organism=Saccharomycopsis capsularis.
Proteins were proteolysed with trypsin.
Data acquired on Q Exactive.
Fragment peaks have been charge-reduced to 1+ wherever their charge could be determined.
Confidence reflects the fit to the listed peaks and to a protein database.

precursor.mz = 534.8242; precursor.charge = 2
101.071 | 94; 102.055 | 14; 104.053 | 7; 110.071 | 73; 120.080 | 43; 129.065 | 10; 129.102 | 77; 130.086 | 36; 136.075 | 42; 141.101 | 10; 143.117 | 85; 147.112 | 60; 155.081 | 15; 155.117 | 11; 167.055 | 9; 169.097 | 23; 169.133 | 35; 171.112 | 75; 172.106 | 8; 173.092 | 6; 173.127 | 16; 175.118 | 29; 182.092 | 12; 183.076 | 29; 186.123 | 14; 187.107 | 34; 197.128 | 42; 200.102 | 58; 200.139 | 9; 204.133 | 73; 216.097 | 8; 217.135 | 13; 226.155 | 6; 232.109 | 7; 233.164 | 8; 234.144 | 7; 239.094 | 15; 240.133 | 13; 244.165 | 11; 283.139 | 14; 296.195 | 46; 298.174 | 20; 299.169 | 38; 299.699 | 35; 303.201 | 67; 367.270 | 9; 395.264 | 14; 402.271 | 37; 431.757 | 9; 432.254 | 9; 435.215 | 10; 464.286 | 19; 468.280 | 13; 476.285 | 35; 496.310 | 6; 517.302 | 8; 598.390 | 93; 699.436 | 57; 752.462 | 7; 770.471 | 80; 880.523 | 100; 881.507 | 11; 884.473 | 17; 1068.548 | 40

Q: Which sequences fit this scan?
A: VAQATPVVVGK
Probability correct: 99%

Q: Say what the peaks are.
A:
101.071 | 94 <immonium Q>; 102.055 | 14 <unassigned>; 104.053 | 7 <unassigned>; 110.071 | 73 <unassigned>; 120.080 | 43 <unassigned>; 129.065 | 10 <unassigned>; 129.102 | 77 <y1-H2O>; 130.086 | 36 <y1-NH3>; 136.075 | 42 <unassigned>; 141.101 | 10 <unassigned>; 143.117 | 85 <a2>; 147.112 | 60 <y1>; 155.081 | 15 <int AT-H2O>; 155.117 | 11 <unassigned>; 167.055 | 9 <unassigned>; 169.097 | 23 <unassigned>; 169.133 | 35 <int PV-CO>; 171.112 | 75 <b2>; 172.106 | 8 <int AQ-CO>; 173.092 | 6 <int AT>; 173.127 | 16 <unassigned>; 175.118 | 29 <unassigned>; 182.092 | 12 <unassigned>; 183.076 | 29 <unassigned>; 186.123 | 14 <y2-H2O>; 187.107 | 34 <y2-NH3>; 197.128 | 42 <int PV>; 200.102 | 58 <int AQ>; 200.139 | 9 <unassigned>; 204.133 | 73 <y2>; 216.097 | 8 <unassigned>; 217.135 | 13 <unassigned>; 226.155 | 6 <unassigned>; 232.109 | 7 <unassigned>; 233.164 | 8 <unassigned>; 234.144 | 7 <unassigned>; 239.094 | 15 <unassigned>; 240.133 | 13 <unassigned>; 244.165 | 11 <unassigned>; 283.139 | 14 <unassigned>; 296.195 | 46 <int PVV>; 298.174 | 20 <int TPV>; 299.169 | 38 <b3>; 299.699 | 35 <y6++>; 303.201 | 67 <y3>; 367.270 | 9 <unassigned>; 395.264 | 14 <int PVVV>; 402.271 | 37 <y4>; 431.757 | 9 <unassigned>; 432.254 | 9 <unassigned>; 435.215 | 10 <unassigned>; 464.286 | 19 <unassigned>; 468.280 | 13 <unassigned>; 476.285 | 35 <y10-H2O++>; 496.310 | 6 <unassigned>; 517.302 | 8 <unassigned>; 598.390 | 93 <y6>; 699.436 | 57 <y7>; 752.462 | 7 <y8-H2O>; 770.471 | 80 <y8>; 880.523 | 100 <y9-H2O>; 881.507 | 11 <y9-NH3>; 884.473 | 17 <unassigned>; 1068.548 | 40 <unassigned>

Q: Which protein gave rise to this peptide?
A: Negative cofactor 2 transcription regulator complex subunit (DASC09_027830, A0AAV5QMS0, Saccharomycopsis crataegensis), residues 37 to 47.

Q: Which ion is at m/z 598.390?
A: For m/z 598.390, the assignment is y6: the last 6 residues (PVVVGK), charge 1+.